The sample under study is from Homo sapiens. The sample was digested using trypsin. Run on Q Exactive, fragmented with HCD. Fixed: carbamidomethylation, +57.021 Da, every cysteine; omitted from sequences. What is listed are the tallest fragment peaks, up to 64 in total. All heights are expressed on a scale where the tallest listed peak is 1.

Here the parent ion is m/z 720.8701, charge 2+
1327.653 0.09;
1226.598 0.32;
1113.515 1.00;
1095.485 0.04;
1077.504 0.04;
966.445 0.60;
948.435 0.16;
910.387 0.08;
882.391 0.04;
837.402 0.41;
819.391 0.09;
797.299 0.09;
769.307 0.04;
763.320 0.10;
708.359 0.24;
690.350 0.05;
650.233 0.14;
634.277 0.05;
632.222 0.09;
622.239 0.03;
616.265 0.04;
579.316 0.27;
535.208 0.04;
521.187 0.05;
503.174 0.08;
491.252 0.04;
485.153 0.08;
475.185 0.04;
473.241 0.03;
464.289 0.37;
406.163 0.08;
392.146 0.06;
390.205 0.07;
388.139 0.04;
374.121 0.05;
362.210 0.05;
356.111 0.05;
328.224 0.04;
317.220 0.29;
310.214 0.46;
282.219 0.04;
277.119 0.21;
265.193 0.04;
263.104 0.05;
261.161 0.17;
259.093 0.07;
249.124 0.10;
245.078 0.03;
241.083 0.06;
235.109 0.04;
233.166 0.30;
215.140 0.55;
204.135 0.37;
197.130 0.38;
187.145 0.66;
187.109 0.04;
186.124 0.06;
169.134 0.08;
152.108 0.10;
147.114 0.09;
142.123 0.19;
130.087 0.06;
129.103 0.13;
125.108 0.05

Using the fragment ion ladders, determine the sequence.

Precursor neutral mass is 1439.726 Da (m/z 720.8701, charge state 2+).

The y ladder begins at 19.018 (water plus a proton) and is read from the C-terminus:
y1 147.114: +128.096 = K
y2 204.135: +57.021 = G
y3 317.220: +113.085 = L/I
y4 464.289: +147.069 = F
y5 579.316: +115.027 = perhaps D
y6 708.359: +129.043 = E
y7 837.402: +129.043 = perhaps E
y8 966.445: +129.043 = E
y9 1113.515: +147.070 = F
y10 1226.598: +113.083 = L/I
y11 1327.653: +101.055 = T
Remaining mass between the last y ion and MH+: 113.08 = L/I

b-ion series, N-terminus onward, starting at 1.007 (a proton):
b2 215.140: +214.133 = a gap that fits L/I + T (order open)
b3 328.224: +113.084 = L/I

Reading, N- to C-terminus: LTLFE<129.043>E<115.027>FLGK (unresolved stretches are given as masses). Leu and Ile weigh the same, so both are written L.

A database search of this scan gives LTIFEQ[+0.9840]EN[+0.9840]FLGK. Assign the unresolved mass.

129.043: Q[+0.9840], 129.043 by calculation
115.027: N[+0.9840], 115.027 by calculation
Calculated mass 1439.718 Da; observed 1439.726 Da.

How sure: 0.99
Peaks accounted for: 129.10 (y1-H2O), 130.09 (y1-NH3), 147.11 (y1), 186.12 (y2-H2O), 187.11 (y2-NH3), 187.15 (a2), 197.13 (b2-H2O), 204.14 (y2), 215.14 (b2), 233.17 (int(IF-CO)), 235.11 (int(N[+0.9840]F-CO)), 241.08 (int(EQ[+0.9840]-H2O)), 245.08 (int(EN[+0.9840])), 249.12 (int(FE-CO)), 259.09 (int(EQ[+0.9840])), 261.16 (int(IF)), 263.10 (int(N[+0.9840]F)), 277.12 (int(FE)), 310.21 (b3-H2O), 317.22 (y3), 328.22 (b3), 356.11 (int(Q[+0.9840]EN[+0.9840]-H2O)), 362.21 (int(TIF)), 374.12 (int(Q[+0.9840]EN[+0.9840])), 388.14 (int(EQ[+0.9840]E)), 390.21 (int(IFE)), 392.15 (int(EN[+0.9840]F)), 406.16 (int(FEQ[+0.9840])), 464.29 (y4), 491.25 (int(TIFE)), 521.19 (int(Q[+0.9840]EN[+0.9840]F)), 535.21 (int(FEQ[+0.9840]E)), 579.32 (y5), 690.35 (y6-H2O), 708.36 (y6), 819.39 (y7-H2O), 837.40 (y7), 948.44 (y8-H2O), 966.45 (y8), 1113.52 (y9), 1226.60 (y10), 1327.65 (y11)